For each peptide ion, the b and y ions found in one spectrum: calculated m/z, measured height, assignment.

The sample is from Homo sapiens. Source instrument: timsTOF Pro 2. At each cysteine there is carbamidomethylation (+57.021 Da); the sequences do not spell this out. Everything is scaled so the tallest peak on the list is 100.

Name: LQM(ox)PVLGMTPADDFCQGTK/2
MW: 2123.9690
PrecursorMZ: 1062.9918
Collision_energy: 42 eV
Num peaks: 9
305.182 28 y3
389.185 54 b3
585.307 23 b5
698.391 100 b6
855.367 12 y7
987.500 28 b9
1138.483 11 y10
1239.531 59 y11
1427.593 34 y13

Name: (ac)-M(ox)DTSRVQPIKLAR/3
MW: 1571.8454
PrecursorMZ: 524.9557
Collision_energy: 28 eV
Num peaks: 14
349.240 30 y6++
413.269 19 y7++
438.698 18 b7++
487.335 20 y4
540.854 27 y9++
584.370 12 y10++
600.419 23 y5
634.893 28 y11++
649.261 23 b5
692.407 100 y12++
697.472 77 y6
748.329 13 b6
825.531 31 y7
876.388 29 b7

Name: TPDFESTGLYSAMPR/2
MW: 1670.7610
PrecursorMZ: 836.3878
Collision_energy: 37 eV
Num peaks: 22
272.172 38 y2
314.135 34 b3
403.212 29 y3
461.203 31 b4
474.249 22 y4
561.281 15 y5
590.246 34 b5
677.278 21 b6
724.345 52 y6
778.325 44 b7
835.347 23 b8
837.429 100 y7
894.450 36 y8
948.431 33 b9
995.498 31 y9
1082.530 45 y10
1111.494 39 b10
1198.526 25 b11
1211.573 24 y11
1269.563 25 b12
1358.641 12 y12
1400.604 11 b13

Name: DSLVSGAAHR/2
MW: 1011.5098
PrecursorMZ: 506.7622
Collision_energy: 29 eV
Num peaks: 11
312.178 2 y2
316.150 16 b3
383.215 4 y3
415.219 5 b4
454.252 6 y4
502.251 3 b5
511.274 17 y5
598.306 100 y6
697.374 35 y7
810.458 7 y8
897.490 4 y9

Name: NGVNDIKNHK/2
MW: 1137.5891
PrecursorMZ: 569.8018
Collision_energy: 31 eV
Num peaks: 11
271.140 42 b3
284.172 36 y2
398.215 32 y3
526.310 14 y4
613.294 20 b6
639.394 8 y5
741.389 36 b7
754.421 52 y6
855.432 10 b8
868.464 100 y7
967.532 16 y8

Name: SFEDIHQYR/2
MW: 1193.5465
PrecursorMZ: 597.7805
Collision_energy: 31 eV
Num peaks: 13
235.108 35 b2
338.182 36 y2
364.150 61 b3
466.241 58 y3
479.177 52 b4
592.261 27 b5
603.300 52 y4
716.384 48 y5
729.320 39 b6
831.411 100 y6
857.379 32 b7
960.453 70 y7
1020.442 16 b8

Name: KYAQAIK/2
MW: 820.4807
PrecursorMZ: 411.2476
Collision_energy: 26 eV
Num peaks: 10
260.197 17 y2
292.166 15 b2
331.234 12 y3
363.203 13 b3
459.293 15 y4
491.261 9 b4
530.330 50 y5
562.298 22 b5
675.382 14 b6
693.393 100 y6

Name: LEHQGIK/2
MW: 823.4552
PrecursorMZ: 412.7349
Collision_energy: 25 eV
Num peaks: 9
243.134 82 b2
317.218 40 y3
380.193 43 b3
445.277 73 y4
508.251 47 b4
565.273 56 b5
582.336 100 y5
678.357 26 b6
711.378 71 y6

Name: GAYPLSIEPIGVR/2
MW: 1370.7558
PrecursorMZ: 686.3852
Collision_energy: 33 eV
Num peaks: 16
292.129 63 b3
331.209 14 y3
389.182 38 b4
444.293 28 y4
502.266 59 b5
541.346 63 y5
589.298 46 b6
670.388 100 y6
702.382 34 b7
783.472 91 y7
831.425 31 b8
870.504 39 y8
928.477 16 b9
983.588 32 y9
1041.562 17 b10
1080.641 87 y10

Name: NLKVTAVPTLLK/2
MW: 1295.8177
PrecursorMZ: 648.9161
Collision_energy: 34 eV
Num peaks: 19
260.197 31 y2
356.229 58 b3
373.281 26 y3
455.298 46 b4
474.329 23 y4
556.345 53 b5
571.381 58 y5
627.382 13 b6
670.450 39 y6
726.451 44 b7
741.487 46 y7
823.504 25 b8
842.535 92 y8
924.551 15 b9
941.603 100 y9
1037.635 11 b10
1069.698 33 y10
1150.719 18 b11
1182.782 11 y11